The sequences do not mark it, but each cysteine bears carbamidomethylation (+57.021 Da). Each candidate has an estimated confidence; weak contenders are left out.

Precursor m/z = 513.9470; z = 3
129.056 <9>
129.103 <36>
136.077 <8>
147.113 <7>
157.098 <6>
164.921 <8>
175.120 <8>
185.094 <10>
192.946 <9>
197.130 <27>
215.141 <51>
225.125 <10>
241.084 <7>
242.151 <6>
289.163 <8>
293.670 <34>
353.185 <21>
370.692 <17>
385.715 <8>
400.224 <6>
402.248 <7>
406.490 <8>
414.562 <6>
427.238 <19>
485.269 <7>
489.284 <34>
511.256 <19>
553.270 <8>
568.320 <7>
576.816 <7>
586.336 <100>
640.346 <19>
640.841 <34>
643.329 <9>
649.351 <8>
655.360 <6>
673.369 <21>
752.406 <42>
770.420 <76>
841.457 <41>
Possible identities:
* EIQEAKAPSPSINR	firm, 99%
Chemical formula: C65H110N20O23
Calculated mass: 1538.8053 Da
Matched intensity: 74%
Residues whose order the peaks leave open: E1-I2, Q3-K6
Marked peaks:
  175.120 y1
  289.163 y2
  402.248 y3
  489.284 y4
  586.336 y5
  293.670 y5^2
  673.369 y6
  770.420 y7
  385.715 y7^2
  841.457 y8
  649.351 y12^2
  568.320 y5-H2O
  655.360 y6-H2O
  640.346 y12-H2O^2
  640.841 y12-NH3^2
  225.125 b2-H2O
  353.185 b3-H2O
  553.270 b5-H2O
  752.406 b7-H2O
  215.141 a2
  157.098 PS-CO internal
  185.094 PS internal
  242.151 IQ internal
  400.224 EAKA internal

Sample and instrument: Source species: Homo sapiens. Peptides were generated by digestion with trypsin. MS/MS fragmentation: HCD.